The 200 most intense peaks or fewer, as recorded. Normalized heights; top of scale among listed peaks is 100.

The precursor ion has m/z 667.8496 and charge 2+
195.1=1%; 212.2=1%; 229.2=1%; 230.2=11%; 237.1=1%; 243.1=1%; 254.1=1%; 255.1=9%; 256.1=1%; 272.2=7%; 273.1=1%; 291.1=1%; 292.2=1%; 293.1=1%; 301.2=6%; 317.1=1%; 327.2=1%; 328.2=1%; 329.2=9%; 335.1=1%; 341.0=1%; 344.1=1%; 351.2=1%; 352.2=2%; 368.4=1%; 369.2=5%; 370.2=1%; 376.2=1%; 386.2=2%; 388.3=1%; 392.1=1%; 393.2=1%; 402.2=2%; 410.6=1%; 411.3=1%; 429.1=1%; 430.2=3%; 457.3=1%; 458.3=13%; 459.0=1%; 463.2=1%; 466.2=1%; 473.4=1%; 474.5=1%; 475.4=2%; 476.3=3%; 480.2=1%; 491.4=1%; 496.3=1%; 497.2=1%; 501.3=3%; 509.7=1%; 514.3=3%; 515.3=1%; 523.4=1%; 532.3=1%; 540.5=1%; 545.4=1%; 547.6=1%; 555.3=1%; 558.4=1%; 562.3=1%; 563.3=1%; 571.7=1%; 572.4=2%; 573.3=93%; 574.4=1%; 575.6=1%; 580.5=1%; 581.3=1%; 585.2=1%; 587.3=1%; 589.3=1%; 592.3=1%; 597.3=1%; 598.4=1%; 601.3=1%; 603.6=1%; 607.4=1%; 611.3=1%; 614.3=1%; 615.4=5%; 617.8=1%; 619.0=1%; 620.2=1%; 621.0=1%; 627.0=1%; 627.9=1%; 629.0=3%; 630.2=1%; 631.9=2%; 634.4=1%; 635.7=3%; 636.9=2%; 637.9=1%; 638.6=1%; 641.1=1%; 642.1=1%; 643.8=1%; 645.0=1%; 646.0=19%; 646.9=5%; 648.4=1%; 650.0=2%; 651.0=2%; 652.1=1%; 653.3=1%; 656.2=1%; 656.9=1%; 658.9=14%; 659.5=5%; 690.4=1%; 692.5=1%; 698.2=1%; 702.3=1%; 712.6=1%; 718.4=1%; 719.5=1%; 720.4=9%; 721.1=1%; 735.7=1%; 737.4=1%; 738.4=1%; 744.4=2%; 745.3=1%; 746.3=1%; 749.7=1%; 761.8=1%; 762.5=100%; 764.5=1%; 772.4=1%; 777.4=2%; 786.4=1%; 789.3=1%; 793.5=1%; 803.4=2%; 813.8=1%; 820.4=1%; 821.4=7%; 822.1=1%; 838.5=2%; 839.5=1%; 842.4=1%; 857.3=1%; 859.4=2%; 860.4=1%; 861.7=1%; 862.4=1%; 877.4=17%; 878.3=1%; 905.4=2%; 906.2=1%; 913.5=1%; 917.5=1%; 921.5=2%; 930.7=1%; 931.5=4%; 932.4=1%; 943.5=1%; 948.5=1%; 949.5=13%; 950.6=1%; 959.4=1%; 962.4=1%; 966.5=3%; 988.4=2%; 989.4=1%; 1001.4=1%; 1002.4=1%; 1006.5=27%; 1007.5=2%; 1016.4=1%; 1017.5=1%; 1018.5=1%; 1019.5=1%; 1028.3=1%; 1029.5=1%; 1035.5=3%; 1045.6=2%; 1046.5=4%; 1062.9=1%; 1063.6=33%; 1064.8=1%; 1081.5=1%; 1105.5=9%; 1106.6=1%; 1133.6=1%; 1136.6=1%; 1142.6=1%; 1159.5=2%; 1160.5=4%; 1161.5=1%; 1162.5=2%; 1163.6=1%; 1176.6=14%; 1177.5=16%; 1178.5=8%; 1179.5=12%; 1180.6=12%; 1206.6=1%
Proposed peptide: (tmt)-VEDFTQNPR - confident
Mods: a TMT 6/10/11-plex tag on the N-terminus; Precursor mass error: +1.3 ppm; Matched intensity: 64%; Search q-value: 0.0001; From protein: Probable ATP-dependent RNA helicase DHX37 (DHX37, Q8IY37); Position in protein: 413-421
Ions assigned:
m/z 255.1: y2-NH3
m/z 272.2: y2
m/z 301.2: a1
m/z 329.2: b1
m/z 369.2: y3-NH3
m/z 370.2: y3-NH3 13C
m/z 386.2: y3
m/z 430.2: a2
m/z 458.3: b2
m/z 514.3: y4
m/z 515.3: y4 13C
m/z 573.3: b3
m/z 574.4: b3 13C
m/z 615.4: y5
m/z 658.9: p-H2O²⁺
m/z 720.4: b4
m/z 762.5: y6
m/z 803.4: b5-H2O
m/z 821.4: b5
m/z 859.4: y7-H2O
m/z 860.4: y7-H2O 13C
m/z 877.4: y7
m/z 878.3: y7 13C
m/z 921.5: a6
m/z 931.5: b6-H2O
m/z 932.4: b6-H2O 13C
m/z 949.5: b6
m/z 950.6: b6 13C
m/z 988.4: y8-H2O
m/z 989.4: y8-H2O 13C
m/z 1006.5: y8
m/z 1007.5: y8 13C
m/z 1035.5: a7
m/z 1046.5: b7-NH3
m/z 1063.6: b7
m/z 1160.5: b8
m/z 1161.5: b8 13C

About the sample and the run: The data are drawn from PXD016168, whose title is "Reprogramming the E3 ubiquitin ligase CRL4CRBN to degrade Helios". Sample: Homo sapiens. Experimental condition: run type: fraction series; strain: Jurkat; material: cells; health: T-cell acute lymphoblastic leukemia cell line; time: 4 hours; tmt channels: vehicle (DMSO) x3, ALV1 1 µM, ALV2 1 µM; fraction: 3. The protein sample was treated with trypsin for digestion. Fragmentation by CID; spectra measured on Orbitrap Fusion Lumos. Expect fragment mass errors of up to 0.5 m/z.